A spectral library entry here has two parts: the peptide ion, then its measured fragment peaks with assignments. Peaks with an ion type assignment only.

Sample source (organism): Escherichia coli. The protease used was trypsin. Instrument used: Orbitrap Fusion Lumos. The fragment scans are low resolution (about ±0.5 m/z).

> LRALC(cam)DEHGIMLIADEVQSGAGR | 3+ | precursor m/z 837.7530
175.2 808 = y1
215.1 402 = y2-NH3
288.2 215 = y6²⁺
426.3 184 = a4
498.1 474 = b8²⁺
526.7 999 = b9²⁺
575.4 192 = y6
674.3 217 = y7
729.3 732 = b6
803.4 281 = y8
804.3 183 = y8 M+1
858.4 473 = b7
859.4 181 = b7 M+1
989.4 260 = y10
1102.5 168 = y11
Assignment confidence: confident, 99%

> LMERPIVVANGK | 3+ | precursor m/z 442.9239
129.1 999 = y1-H2O
147.1 367 = y1
204.1 564 = y2
217.2 363 = a2
318.1 248 = y3
372.2 194 = y4-NH3
389.2 308 = y4
470.2 169 = y5-H2O or b8²⁺
488.2 173 = y5
553.5 175 = b10-H2O²⁺
797.4 164 = y8
Assignment confidence: confident, 99%

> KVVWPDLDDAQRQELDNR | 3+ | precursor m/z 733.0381
157.0 71 = y1-H2O
159.0 295 = immonium W
175.2 242 = y1
200.1 135 = a2
210.2 94 = b2-H2O
228.1 57 = b2
272.2 308 = y2-NH3
289.2 999 = y2
299.3 83 = a3
309.3 99 = b3-H2O
327.2 85 = b3
386.2 74 = y3-H2O
517.2 77 = y4
565.2 109 = y9²⁺
622.8 135 = y10²⁺
736.8 176 = y12²⁺
757.3 50 = y6-NH3
774.3 73 = y6
841.4 124 = b14²⁺
842.9 189 = y14²⁺
985.4 64 = y16²⁺
1041.5 53 = y8-NH3
Assignment confidence: confident, 99%